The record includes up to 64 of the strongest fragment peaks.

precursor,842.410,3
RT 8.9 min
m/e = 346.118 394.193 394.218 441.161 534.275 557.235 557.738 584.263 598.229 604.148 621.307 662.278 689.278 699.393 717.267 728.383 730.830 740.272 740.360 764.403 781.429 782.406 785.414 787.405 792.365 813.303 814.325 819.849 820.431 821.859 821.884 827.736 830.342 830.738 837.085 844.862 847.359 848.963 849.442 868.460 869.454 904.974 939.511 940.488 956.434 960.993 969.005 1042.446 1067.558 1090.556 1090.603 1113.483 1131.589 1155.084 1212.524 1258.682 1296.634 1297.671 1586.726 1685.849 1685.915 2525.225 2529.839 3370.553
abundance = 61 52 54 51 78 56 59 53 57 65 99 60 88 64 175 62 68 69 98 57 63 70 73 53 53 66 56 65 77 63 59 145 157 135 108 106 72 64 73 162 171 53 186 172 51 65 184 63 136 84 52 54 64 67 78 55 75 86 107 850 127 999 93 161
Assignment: [Carbamidomethyl]-C[Carbamidomethyl]QNEQLQTAVTQQASQIQQHK
Match probability: 40%
Precursor neutral mass: 2524.208 Da
Peak annotations: 346.118 = b(2), 394.218 = y(3)-H2O, 534.275 = y(9)^2+, 717.267 = b(5), 764.403 = y(6)-NH3, 781.429 = y(6), 830.342 = b(6), 868.460 = y(7), 904.974 = y(16)^2+, 939.511 = y(8), 969.005 = y(17)^2+, 1042.446 = b(8)-NH3, 1067.558 = y(9), 1090.556 = y(19)^2+, 1113.483 = b(9)-NH3, 1212.524 = b(10)-NH3, 1586.726 = b(13), 2525.225 = parent

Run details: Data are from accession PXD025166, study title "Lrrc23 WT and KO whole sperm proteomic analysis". The analysed material came from Mus musculus. Digested with trypsin. Spectra were acquired on timsTOF Pro.